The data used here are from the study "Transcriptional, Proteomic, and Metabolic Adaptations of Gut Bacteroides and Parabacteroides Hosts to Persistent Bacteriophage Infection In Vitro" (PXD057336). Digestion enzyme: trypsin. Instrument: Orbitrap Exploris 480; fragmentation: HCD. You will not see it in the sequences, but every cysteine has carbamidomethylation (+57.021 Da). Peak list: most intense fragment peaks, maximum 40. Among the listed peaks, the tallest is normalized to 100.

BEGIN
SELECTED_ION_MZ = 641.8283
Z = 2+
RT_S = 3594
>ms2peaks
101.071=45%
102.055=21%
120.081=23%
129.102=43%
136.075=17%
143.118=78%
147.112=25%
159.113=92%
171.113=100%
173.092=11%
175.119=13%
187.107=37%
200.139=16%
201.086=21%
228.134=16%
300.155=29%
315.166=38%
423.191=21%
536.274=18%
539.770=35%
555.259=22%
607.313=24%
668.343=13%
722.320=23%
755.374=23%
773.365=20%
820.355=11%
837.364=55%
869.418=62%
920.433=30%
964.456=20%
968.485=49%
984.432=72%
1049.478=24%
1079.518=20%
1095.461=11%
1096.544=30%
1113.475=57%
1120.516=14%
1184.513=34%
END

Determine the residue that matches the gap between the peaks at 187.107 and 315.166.
The step is 128.059; glutamine (Q) has residue mass 128.059 and matches it.

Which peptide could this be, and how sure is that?
SVQVNSLCFTK
Certainty: firm

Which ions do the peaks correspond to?
147.112 is y1, 555.259 is y4, 668.343 is y5, 755.374 is y6, 869.418 is y7, 968.485 is y8, 1096.544 is y9, 187.107 is b2, 315.166 is b3, 129.102 is y1-H2O, 1079.518 is y9-NH3, 539.770 is y9-H2O++, 159.113 is a2, 101.071 is Q immonium, 120.081 is F immonium
Probably co-isolated: VAEFDDALM(ox)EK, 2+, precursor 642.29. Ions: 171.113 is b2, 300.155 is b3, 423.191 is y3, 536.274 is y4, 607.313 is y5, 837.364 is y7, 984.432 is y8, 1113.475 is y9, 1184.513 is y10